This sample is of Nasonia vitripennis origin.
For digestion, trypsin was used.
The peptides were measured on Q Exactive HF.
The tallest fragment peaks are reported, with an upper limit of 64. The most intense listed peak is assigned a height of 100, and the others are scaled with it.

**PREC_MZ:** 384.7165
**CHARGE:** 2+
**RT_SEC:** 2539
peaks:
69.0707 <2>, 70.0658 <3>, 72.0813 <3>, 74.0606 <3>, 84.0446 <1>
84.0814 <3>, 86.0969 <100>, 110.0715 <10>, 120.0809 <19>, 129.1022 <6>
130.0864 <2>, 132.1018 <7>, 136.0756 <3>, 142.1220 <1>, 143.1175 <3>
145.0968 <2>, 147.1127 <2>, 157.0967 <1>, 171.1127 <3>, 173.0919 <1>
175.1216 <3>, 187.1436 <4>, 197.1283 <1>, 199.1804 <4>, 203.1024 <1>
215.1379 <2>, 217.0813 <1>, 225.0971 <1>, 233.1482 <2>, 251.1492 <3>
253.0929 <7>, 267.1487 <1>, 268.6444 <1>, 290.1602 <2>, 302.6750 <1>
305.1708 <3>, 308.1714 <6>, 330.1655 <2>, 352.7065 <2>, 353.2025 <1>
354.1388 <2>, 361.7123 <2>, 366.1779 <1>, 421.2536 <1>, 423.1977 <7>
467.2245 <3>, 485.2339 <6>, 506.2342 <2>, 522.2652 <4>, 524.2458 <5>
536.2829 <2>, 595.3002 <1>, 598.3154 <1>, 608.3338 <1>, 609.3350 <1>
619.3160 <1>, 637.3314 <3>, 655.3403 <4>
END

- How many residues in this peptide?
  Number of residues: 7.

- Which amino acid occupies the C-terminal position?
  Residue: leucine or isoleucine (L/I).

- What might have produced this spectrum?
  LGIHDTI
Estimated confidence: 0.99

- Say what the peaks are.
  y1 132.10, y2 233.15, y4 485.23, y5 598.32, y6 655.34, b2 171.11, b4 421.25, b5 536.28, b5 2+ 268.64, b6 637.33, y2-H2O 215.14, y3-H2O 330.17, y4-H2O 467.22, b6-H2O 619.32, a2 143.12, a6 609.34, DT internal 217.08, HD-CO internal 225.10, IH internal 251.15, HD internal 253.09, GIH internal 308.17, HDT internal 354.14, IHD internal 366.18, GIHD internal 423.20, immonium T 74.06, immonium L/I 86.10, immonium H 110.07

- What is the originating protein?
  NTF2-related export protein (100114665, A0A7M7LJ06), residues 124 to 130.